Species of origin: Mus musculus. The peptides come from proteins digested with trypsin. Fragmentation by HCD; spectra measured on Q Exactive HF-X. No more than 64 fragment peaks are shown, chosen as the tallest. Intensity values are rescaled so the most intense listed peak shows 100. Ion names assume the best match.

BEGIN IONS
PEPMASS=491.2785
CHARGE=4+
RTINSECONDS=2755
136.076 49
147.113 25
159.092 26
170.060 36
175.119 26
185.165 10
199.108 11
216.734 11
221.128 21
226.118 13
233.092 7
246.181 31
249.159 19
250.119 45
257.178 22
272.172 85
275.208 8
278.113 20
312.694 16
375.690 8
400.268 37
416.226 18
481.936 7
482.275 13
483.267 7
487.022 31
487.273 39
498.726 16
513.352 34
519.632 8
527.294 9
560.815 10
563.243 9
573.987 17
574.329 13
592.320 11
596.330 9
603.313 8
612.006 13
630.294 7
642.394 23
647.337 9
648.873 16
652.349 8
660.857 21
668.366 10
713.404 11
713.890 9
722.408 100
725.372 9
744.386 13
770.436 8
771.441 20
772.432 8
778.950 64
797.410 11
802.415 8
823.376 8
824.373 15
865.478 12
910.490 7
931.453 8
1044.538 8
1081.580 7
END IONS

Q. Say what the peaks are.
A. 175.119: y1 +R; 272.172: y2 +P; 400.268: y3 +K; 513.352: y4 +L; 257.178: y4^2; 642.394: y5 +E; 771.441: y6 +E; 648.873: y11^2; 722.408: y12^2 +F; 481.936: y12^3; 778.950: y13^2 +I; 519.632: y13^3; 573.987: y14^3 +Y; 612.006: y15^3 +N; 560.815: b9^2; 596.330: b10^2 +A; 660.857: b11^2 +E; 725.372: b12^2 +E; 312.694: y5-18^2; 713.404: y12-18^2; 713.890: y12-17^2; 770.436: y13-17^2; 226.118: b2-17; 652.349: b11-17^2; 487.022: prec-17^4; 250.119: int. NY-28; 278.113: int. NY; 136.076: imm Y; 482.275: y12^3+i; 487.273: prec-17^4+i

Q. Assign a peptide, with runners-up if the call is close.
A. KNYIFLRNAAEELKPR
Match confidence: 0.99

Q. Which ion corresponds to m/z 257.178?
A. mz=257.178; ion=y4^2; description=the last 4 residues (LKPR), charge 2+

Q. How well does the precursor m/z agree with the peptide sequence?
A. Against the calculated m/z of 491.2784, the error is +0.1 ppm.

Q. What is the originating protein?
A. mRNA export factor (Rae1, Q8C570), residues 350 to 365.

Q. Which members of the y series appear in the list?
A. y1, y2, y3, y4, y5, y6, y11, y12, y13, y14 and y15.